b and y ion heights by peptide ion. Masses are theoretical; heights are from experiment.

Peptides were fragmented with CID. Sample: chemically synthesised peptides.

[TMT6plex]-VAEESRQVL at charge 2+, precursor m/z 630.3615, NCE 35
602.362: 999 y5
658.361: 939 b4
564.814: 689 b8²⁺
451.251: 609 b6²⁺
529.318: 539 b3
931.484: 529 y8
515.330: 430 y4
329.239: 270 b1
731.405: 270 y6
400.276: 170 b2
745.393: 150 b5
860.447: 150 y7
301.685: 140 y5²⁺
901.494: 70 b6
231.170: 40 y2
359.229: 20 y3
1029.553: 20 b7

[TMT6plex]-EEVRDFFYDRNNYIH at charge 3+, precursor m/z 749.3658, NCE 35
715.843: 999 b9²⁺
879.921: 729 y13²⁺
1046.010: 519 b14²⁺
660.310: 380 y5
488.255: 360 b2
816.411: 360 y6
989.468: 340 b13²⁺
429.730: 290 b5²⁺
858.452: 90 b5
359.213: 80 b1
658.330: 80 b8²⁺
1388.638: 80 y10
944.442: 70 y14²⁺
372.216: 60 b4²⁺
907.937: 60 b12²⁺
576.798: 50 b7²⁺
694.823: 50 y10²⁺
850.915: 50 b11²⁺
587.324: 40 b3
793.894: 40 b10²⁺
1430.679: 40 b9
503.264: 30 b6²⁺
931.438: 30 y7
408.709: 20 y6²⁺
830.387: 20 y12²⁺
1094.501: 20 y8
1241.570: 20 y9
269.161: 10 y2
546.267: 10 y4
547.754: 10 y8²⁺
1503.665: 10 y11

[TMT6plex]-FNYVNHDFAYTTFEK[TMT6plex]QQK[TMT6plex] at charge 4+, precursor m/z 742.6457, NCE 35
925.017: 999 y11²⁺
815.964: 819 y9²⁺
851.482: 729 y10²⁺
560.275: 629 b7²⁺
982.530: 559 y12²⁺
633.385: 410 y6²⁺
669.327: 310 b9²⁺
683.908: 310 y7²⁺
867.456: 280 b5
701.042: 230 y13³⁺
734.432: 170 y8²⁺
753.413: 150 b4
502.761: 120 b6²⁺
654.345: 120 b3
495.329: 110 y4²⁺
750.859: 80 b10²⁺
376.276: 70 y1
1051.060: 70 y13²⁺
655.356: 60 y12³⁺
632.393: 50 y3
779.397: 50 b15³⁺
822.083: 50 b16³⁺
989.651: 50 y4
491.282: 40 b2
504.334: 40 y2
377.239: 30 b1
801.383: 30 b11²⁺
864.448: 30 y17³⁺
1108.081: 30 y14²⁺
252.671: 20 y2²⁺
617.014: 20 y11³⁺
772.079: 20 y15³⁺
826.434: 20 y16³⁺
1004.515: 20 b6
489.957: 10 y8³⁺
1119.542: 10 b7

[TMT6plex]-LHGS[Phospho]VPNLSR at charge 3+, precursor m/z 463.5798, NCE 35
586.331: 999 y5
293.669: 460 y5²⁺
480.313: 120 b2
269.171: 100 b3²⁺
489.278: 90 y4
240.660: 80 b2²⁺
607.810: 60 b9²⁺
685.399: 60 y6
262.151: 40 y2
343.254: 40 b1
375.235: 40 y3
455.213: 40 y8²⁺
175.119: 30 y1
402.204: 30 b5²⁺
450.731: 30 b6²⁺
507.752: 30 b7²⁺
537.335: 30 b3
564.294: 30 b8²⁺
426.702: 10 y7²⁺
523.743: 10 y9²⁺
704.333: 10 b4

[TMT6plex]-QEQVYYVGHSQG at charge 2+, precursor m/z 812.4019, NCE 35
1139.593: 999 b7
710.857: 739 b10²⁺
667.341: 659 b9²⁺
1196.615: 649 b8
1040.525: 609 b6
774.886: 549 b11²⁺
877.462: 490 b5
714.398: 300 b4
485.210: 250 y5
584.279: 180 y6
747.342: 150 y7
615.330: 120 b3
910.405: 110 y8
428.189: 90 y4
487.271: 90 b2
1333.674: 80 b9
358.229: 50 b1
291.130: 30 y3
1009.474: 30 y9
1137.532: 30 y10
1266.575: 20 y11

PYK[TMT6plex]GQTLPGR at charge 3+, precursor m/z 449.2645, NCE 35
543.325: 999 y5
624.867: 220 y9²⁺
309.694: 210 b3²⁺
329.193: 180 y3
402.234: 160 b5²⁺
728.405: 90 y7
442.277: 80 y4
261.123: 70 b2
338.205: 70 b4²⁺
618.381: 60 b3
175.119: 40 y1
509.300: 40 b7²⁺
586.337: 30 b9²⁺
671.383: 30 y6
232.140: 10 y2
272.166: 10 y5²⁺
364.706: 10 y7²⁺
675.403: 10 b4

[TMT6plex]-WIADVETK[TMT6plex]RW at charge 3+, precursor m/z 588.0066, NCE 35
524.311: 999 y6²⁺
715.398: 709 b4
410.256: 120 y4²⁺
673.885: 80 y9²⁺
416.250: 50 b1
529.334: 50 b2
701.411: 50 b8²⁺
617.343: 40 y8²⁺
943.509: 40 b6
600.371: 20 b3
814.466: 20 b5
581.825: 10 y7²⁺
819.504: 10 y4

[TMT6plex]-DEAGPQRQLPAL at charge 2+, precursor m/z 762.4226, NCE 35
612.830: 999 b9²⁺
556.288: 539 b8²⁺
696.875: 509 b11²⁺
1179.648: 509 y11
1050.605: 490 y10
474.240: 470 b2
697.436: 470 y6
1224.653: 440 b9
661.357: 410 b10²⁺
345.197: 400 b1
979.568: 320 y9
602.298: 270 b4
492.259: 250 b7²⁺
545.277: 210 b3
300.192: 160 y3
922.547: 160 y8
827.410: 140 b6
983.511: 70 b7
1111.569: 60 b8
699.351: 50 b5
413.276: 30 y4
525.806: 30 y10²⁺
590.328: 20 y11²⁺

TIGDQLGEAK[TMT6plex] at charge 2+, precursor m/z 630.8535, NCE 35
447.313: 999 y2
376.276: 644 y1
746.461: 387 y5
576.355: 269 y3
523.788: 258 y8²⁺
1046.568: 247 y8
515.246: 193 b5
814.394: 183 b8
885.431: 172 b9
685.352: 140 b7
874.520: 129 y6
387.187: 86 b4
437.763: 75 y6²⁺
580.330: 64 y9²⁺
215.139: 43 b2
989.547: 43 y7
495.277: 32 y7²⁺
272.160: 11 b3
633.377: 11 y4

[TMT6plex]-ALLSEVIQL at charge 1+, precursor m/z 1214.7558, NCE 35
1083.661: 999 b8
955.603: 440 b7
842.518: 360 b6
743.450: 230 b5
527.375: 80 b3
414.291: 40 b2
614.407: 40 b4
688.388: 20 y6
801.472: 20 y7
914.556: 20 y8

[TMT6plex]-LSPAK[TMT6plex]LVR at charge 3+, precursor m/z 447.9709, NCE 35
584.397: 999 b7²⁺
478.321: 929 b5²⁺
534.863: 819 b6²⁺
175.119: 340 y1
500.329: 210 y7²⁺
430.286: 130 b2
343.254: 110 b1
456.813: 90 y6²⁺
274.187: 20 y2
387.271: 20 y3
598.376: 20 b4
912.619: 20 y6
372.768: 10 y4²⁺
999.651: 10 y7

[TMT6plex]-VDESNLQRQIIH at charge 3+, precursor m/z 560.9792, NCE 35
763.430: 999 b11²⁺
706.888: 270 b10²⁺
650.346: 100 b9²⁺
444.266: 50 b2
619.336: 40 y10²⁺
573.308: 30 b3
774.383: 30 b5
269.161: 20 y2
586.317: 20 b8²⁺
794.463: 10 y6

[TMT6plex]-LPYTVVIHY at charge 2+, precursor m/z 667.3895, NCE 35
1015.639: 999 b7
576.853: 769 b8²⁺
902.555: 599 b6
319.140: 370 y2
803.486: 300 b5
991.525: 150 y8
343.254: 120 b1
432.224: 100 y3
704.418: 70 b4
531.293: 50 y4
315.684: 30 y5²⁺
603.370: 20 b3